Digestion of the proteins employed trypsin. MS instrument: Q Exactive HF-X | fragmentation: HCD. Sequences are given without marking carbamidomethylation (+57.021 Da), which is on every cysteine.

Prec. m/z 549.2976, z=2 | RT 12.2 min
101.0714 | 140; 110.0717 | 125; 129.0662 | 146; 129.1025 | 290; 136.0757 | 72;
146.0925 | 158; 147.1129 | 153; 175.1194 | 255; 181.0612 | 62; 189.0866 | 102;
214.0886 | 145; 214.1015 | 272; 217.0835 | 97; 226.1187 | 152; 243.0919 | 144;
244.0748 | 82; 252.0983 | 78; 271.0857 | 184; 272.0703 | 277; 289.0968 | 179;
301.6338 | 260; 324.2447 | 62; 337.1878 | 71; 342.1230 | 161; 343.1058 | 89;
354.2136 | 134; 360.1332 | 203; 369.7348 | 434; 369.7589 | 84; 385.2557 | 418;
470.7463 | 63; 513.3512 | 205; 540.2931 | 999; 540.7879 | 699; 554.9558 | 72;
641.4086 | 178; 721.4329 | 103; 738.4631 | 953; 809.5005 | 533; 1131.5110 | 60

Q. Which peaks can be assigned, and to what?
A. y1+ (175.12), y3+ (385.26), y4+ (513.35), y5+ (641.41), y6+ (738.46), y6++ (369.73), y7+ (809.50), b2+ (289.10), b3+ (360.13), y6-NH3+ (721.43), b2-H2O+ (271.09), b2-NH3+ (272.07), b3-H2O+ (342.12), b3-NH3+ (343.11), a1+ (101.07), precursor-H2O++ (540.29), precursor-NH3++ (540.79), internal-PQ (226.12), internal-PQK (354.21)

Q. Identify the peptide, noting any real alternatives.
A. QCAPQKPLR
Estimated confidence: near certain

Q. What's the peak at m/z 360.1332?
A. m/z 360.1332 is labelled b3+, which refers to the first 3 residues (QCA), charge 1+.

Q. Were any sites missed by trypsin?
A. Missed cleavages: none.

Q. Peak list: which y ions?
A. y1, y3, y4, y5, y6 and y7.